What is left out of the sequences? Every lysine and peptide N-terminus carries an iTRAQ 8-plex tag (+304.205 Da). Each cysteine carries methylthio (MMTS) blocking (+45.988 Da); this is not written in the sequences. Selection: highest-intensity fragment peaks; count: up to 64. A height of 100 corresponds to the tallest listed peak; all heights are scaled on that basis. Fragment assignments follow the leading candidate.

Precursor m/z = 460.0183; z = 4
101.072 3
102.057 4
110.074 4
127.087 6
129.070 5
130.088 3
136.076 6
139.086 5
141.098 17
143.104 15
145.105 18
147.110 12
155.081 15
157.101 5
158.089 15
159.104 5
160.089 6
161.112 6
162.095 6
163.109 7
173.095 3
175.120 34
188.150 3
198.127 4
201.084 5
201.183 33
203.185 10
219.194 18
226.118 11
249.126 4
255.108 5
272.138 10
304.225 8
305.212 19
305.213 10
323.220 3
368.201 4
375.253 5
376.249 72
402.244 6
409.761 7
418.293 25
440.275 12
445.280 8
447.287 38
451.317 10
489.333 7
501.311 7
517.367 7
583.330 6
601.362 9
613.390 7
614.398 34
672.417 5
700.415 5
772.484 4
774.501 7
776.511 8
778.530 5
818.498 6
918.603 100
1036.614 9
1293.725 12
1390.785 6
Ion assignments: y1 175.12 | int APG 226.12 | intact tag 305.21 | b1 376.25 | y4^2 409.76 | y5^2 445.28 | b2 447.29 | y7^2 583.33 | b4 601.36 | y6 1036.61 | y9 1293.73 | y10 1390.79
Sequence: AAPGAEFAPNKR - 0.99
Elemental formula: C68[13C]14H133N23[15N]2O22 | Theoretical neutral mass: 1836.0467 Da | Cleavages seen: 9 of 11 | Protein: Non-POU domain-containing octamer-binding protein (NONO, Q15233) | Residues: 457-468 | Protein's organism: Homo sapiens | Observed mass: 1836.044 Da | Order not fixed by the main ion series: P9-K11

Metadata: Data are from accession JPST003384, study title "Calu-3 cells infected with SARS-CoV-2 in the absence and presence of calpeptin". Biological source: Homo sapiens. Sample conditions: strain: Calu-3; material: cells. Cleaved with trypsin. Data acquired on TripleTOF 5600.